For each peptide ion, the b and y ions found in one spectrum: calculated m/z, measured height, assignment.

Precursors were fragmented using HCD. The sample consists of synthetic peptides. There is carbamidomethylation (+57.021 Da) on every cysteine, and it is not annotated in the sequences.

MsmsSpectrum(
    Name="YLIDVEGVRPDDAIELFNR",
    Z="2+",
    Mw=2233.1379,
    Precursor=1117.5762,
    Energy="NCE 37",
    mass=np.array([175.119, 277.155, 289.162, 390.239, 436.230, 505.266, 549.314, 673.347, 678.357, 722.881, 751.392, 791.441, 862.478, 865.447, 977.505, 979.503, 1045.568, 1189.585, 1257.647, 1372.674, 1443.711, 1556.796, 1685.838, 1798.922]),
    abundance=np.array([55, 74, 14, 9, 12, 33, 53, 5, 12, 5, 69, 7, 100, 95, 64, 10, 14, 57, 41, 52, 10, 9, 16, 5]),
    ann=["y1", "b2", "y2", "b3", "y3", "b4", "y4", "y11 2+", "y5", "y12 2+", "y13 2+", "y6", "y7", "y15 2+", "y8", "y17 2+", "b9", "y10", "b11", "b12", "b13", "b14", "b15", "b16"]
)

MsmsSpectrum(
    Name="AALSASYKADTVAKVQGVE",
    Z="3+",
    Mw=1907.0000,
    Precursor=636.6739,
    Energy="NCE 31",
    mass=np.array([143.081, 148.060, 247.129, 256.166, 343.198, 415.243, 432.209, 501.267, 531.277, 540.272, 558.798, 622.846, 625.325, 659.372, 664.330, 689.372, 704.378, 730.409, 738.906, 747.894, 783.412, 792.425, 802.936, 826.928, 829.478, 831.446, 863.462, 883.470, 918.989, 930.525, 978.489, 1045.552, 1079.537, 1116.589, 1178.605, 1244.684, 1249.642, 1407.748]),
    abundance=np.array([45, 100, 8, 34, 17, 1, 18, 2, 9, 2, 1, 12, 3, 17, 2, 1, 11, 47, 5, 19, 27, 2, 2, 66, 10, 10, 3, 23, 3, 6, 5, 7, 7, 12, 4, 3, 6, 1]),
    ann=["b2", "y1", "y2", "b3", "b4", "y8 2+", "y4", "b6", "y5", "b11 2+", "y11 2+", "y12 2+", "b13 2+", "y6", "b7", "b14 2+", "y13 2+", "y7", "b15 2+", "y14 2+", "y15 2+", "b8", "b16 2+", "y16 2+", "y8", "b17 2+", "b9", "y17 2+", "y18 2+", "y9", "b10", "y10", "b11", "y11", "b12", "y12", "b13", "y13"]
)

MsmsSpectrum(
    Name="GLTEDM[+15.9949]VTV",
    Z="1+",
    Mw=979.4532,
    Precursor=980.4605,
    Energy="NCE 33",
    mass=np.array([171.113, 219.134, 272.160, 465.238, 516.230, 663.265, 762.334, 863.382]),
    abundance=np.array([41, 20, 100, 14, 86, 66, 27, 21]),
    ann=["b2", "y2", "b3", "y4", "b5", "b6", "b7", "b8"]
)

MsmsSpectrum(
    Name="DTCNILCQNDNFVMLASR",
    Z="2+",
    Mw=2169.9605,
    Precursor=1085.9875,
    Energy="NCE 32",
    mass=np.array([175.119, 217.082, 262.151, 333.188, 377.113, 446.272, 491.155, 577.313, 604.240, 676.381, 717.324, 823.449, 877.354, 937.492, 1052.519, 1166.562, 1294.621, 1454.651, 1567.736]),
    abundance=np.array([21, 15, 54, 97, 21, 60, 75, 90, 100, 31, 24, 19, 6, 33, 28, 52, 45, 69, 51]),
    ann=["y1", "b2", "y2", "y3", "b3", "y4", "b4", "y5", "b5", "y6", "b6", "y7", "b7", "y8", "y9", "y10", "y11", "y12", "y13"]
)

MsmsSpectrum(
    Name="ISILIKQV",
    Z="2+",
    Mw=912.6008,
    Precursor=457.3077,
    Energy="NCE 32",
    mass=np.array([118.086, 201.123, 246.145, 314.207, 374.240, 427.292, 487.324, 600.408, 713.492, 800.524]),
    abundance=np.array([28, 82, 39, 82, 100, 31, 50, 44, 19, 34]),
    ann=["y1", "b2", "y2", "b3", "y3", "b4", "y4", "y5", "y6", "y7"]
)

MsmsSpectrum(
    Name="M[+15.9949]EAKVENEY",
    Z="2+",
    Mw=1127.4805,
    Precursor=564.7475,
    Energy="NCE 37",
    mass=np.array([182.081, 277.085, 311.124, 348.122, 352.668, 476.217, 575.286, 704.328, 781.373, 818.371, 852.410, 947.414, 981.452]),
    abundance=np.array([100, 47, 3, 57, 4, 9, 18, 27, 7, 19, 8, 5, 2]),
    ann=["y1", "b2", "y2", "b3", "b6 2+", "b4", "b5", "b6", "y6", "b7", "y7", "b8", "y8"]
)

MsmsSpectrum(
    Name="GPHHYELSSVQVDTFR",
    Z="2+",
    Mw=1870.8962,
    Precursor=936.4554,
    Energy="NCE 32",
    mass=np.array([175.119, 292.140, 423.235, 429.199, 538.262, 592.263, 637.330, 721.305, 765.389, 790.889, 834.389, 859.418, 907.945, 921.421, 951.489, 1038.521, 1151.605, 1280.648, 1443.711, 1449.676, 1580.770, 1717.829]),
    abundance=np.array([11, 25, 29, 11, 5, 16, 5, 7, 9, 35, 7, 35, 5, 5, 13, 35, 27, 49, 100, 5, 49, 7]),
    ann=["y1", "b3", "y3", "b4", "y4", "b5", "y5", "b6", "y6", "y13 2+", "b7", "y14 2+", "y15 2+", "b8", "y8", "y9", "y10", "y11", "y12", "b13", "y13", "y14"]
)

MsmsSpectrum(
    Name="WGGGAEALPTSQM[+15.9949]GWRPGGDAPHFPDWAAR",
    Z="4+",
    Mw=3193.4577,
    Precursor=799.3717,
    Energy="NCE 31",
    mass=np.array([175.119, 244.108, 301.130, 317.193, 358.151, 429.188, 431.714, 500.243, 503.272, 548.770, 558.231, 584.288, 618.299, 629.268, 715.352, 742.352, 747.350, 752.345, 786.027, 818.378, 825.400, 839.405, 856.073, 862.421, 918.440, 922.766, 946.951, 999.480, 1020.468, 1049.974, 1084.498, 1096.532, 1128.014, 1155.543, 1167.569, 1178.537, 1227.064, 1283.606, 1359.600, 1383.646, 1493.692]),
    abundance=np.array([10, 12, 6, 1, 4, 7, 3, 12, 51, 16, 9, 15, 4, 10, 99, 13, 6, 9, 6, 100, 6, 3, 13, 34, 4, 1, 9, 9, 7, 1, 4, 19, 9, 1, 15, 9, 37, 4, 1, 1, 3]),
    ann=["y1", "b2", "b3", "y3", "b4", "b5", "y7 2+", "y8 2+", "y4", "y9 2+", "b6", "y10 2+", "y5", "b7", "y6", "b8", "y14 2+", "y20 3+", "y21 3+", "y22 3+", "y15 2+", "b9", "y23 3+", "y7", "y16 2+", "y25 3+", "y17 2+", "y8", "y18 2+", "b21 2+", "y19 2+", "y9", "y20 2+", "b12", "y10", "y21 2+", "y22 2+", "y23 2+", "b14", "y25 2+", "y14"]
)

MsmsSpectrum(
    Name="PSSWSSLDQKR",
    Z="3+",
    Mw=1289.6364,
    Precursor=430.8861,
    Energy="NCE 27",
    mass=np.array([175.119, 185.092, 216.140, 272.124, 273.653, 303.214, 330.195, 373.711, 417.227, 431.272, 458.203, 510.267, 545.235, 546.299, 553.783, 597.299, 632.267, 659.383, 746.416, 833.448, 860.378, 1019.527]),
    abundance=np.array([14, 15, 13, 4, 8, 7, 9, 8, 18, 16, 5, 29, 4, 59, 49, 100, 8, 20, 29, 50, 6, 5]),
    ann=["y1", "b2", "y3 2+", "b3", "y4 2+", "y2", "y5 2+", "y6 2+", "y7 2+", "y3", "b4", "y8 2+", "b5", "y4", "y9 2+", "y10 2+", "b6", "y5", "y6", "y7", "b8", "y8"]
)